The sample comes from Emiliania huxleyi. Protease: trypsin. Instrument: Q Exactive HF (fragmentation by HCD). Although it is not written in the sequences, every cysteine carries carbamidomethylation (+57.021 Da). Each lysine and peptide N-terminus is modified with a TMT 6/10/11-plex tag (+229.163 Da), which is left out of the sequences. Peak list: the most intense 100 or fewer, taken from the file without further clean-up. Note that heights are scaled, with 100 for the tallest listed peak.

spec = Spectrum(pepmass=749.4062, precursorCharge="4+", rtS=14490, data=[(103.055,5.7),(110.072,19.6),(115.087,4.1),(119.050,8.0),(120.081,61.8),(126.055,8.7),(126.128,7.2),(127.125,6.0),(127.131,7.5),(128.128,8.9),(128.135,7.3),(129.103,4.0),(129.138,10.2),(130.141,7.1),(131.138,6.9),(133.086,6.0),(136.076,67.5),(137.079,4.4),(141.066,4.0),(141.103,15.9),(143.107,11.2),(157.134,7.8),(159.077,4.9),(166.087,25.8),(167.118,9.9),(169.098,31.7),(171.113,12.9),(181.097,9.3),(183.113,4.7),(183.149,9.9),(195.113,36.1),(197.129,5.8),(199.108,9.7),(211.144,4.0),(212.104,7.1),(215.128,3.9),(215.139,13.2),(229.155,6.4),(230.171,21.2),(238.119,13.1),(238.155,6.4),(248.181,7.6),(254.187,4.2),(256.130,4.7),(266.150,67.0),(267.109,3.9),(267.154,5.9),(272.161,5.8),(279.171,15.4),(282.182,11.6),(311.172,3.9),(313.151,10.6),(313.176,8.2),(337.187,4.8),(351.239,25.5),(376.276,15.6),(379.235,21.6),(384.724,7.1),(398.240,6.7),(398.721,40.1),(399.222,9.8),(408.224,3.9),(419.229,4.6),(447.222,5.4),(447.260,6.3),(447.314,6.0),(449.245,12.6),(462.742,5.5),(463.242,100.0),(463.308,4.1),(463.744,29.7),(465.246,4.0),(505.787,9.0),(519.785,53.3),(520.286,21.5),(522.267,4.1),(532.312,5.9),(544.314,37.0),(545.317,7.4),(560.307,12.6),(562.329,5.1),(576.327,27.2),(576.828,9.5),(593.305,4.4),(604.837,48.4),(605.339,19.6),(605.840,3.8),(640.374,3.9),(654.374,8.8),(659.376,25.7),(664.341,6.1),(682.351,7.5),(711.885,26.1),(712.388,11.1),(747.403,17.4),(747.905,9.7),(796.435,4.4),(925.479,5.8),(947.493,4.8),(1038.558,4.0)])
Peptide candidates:
- GCLVHEILGVDALYPTGGLGGAAPPAIF | 50%
- GCLVHELLGVDALYPTGGLGGAAPPAIF | 50%
The sequence fits with Ile and with Leu.
Peak annotations (top candidate):
463.242 b(6)++
136.076 immonium Y
266.150 int APP
120.081 immonium F
519.785 b(7)++
604.837 b(9)++
398.721 b(5)++
544.314 y(5)
195.113 int PP
169.098 int AP
463.744 b(6)++ M+1
576.327 b(8)++
711.885 b(11)++
166.087 y(1)
659.376 b(4)
379.235 int PPAI
520.286 b(7)++ M+1
230.171 intact tag
605.339 b(9)++ M+1
110.072 immonium H
747.403 b(12)++
141.103 int AP-CO
279.171 y(2)
238.119 int PTG-H2O
171.113 int LG
560.307 b(3)
282.182 int PAI
712.388 b(11)++ M+1
313.151 int PTGG
129.138 reporter
167.118 int PP-CO
399.222 int VDAL
747.905 b(12)++ M+1
199.108 int PT
576.828 b(8)++ M+1
181.097 int PT-H2O
128.128 reporter
654.374 b(10)++
127.131 reporter
545.317 y(5) M+1
128.135 reporter
126.128 reporter
130.141 reporter
131.138 reporter
447.260 y(4)
127.125 reporter
532.312 a(3)
267.154 int APP M+1
925.479 b(6)
447.222 b(2)
159.077 int TG
337.187 int AAPP
256.130 int PTG
419.229 a(2)
137.079 immonium Y M+1
796.435 b(5)
141.066 int TG-H2O
1038.558 b(7)
267.109 int HE
605.840 b(9)++ M+2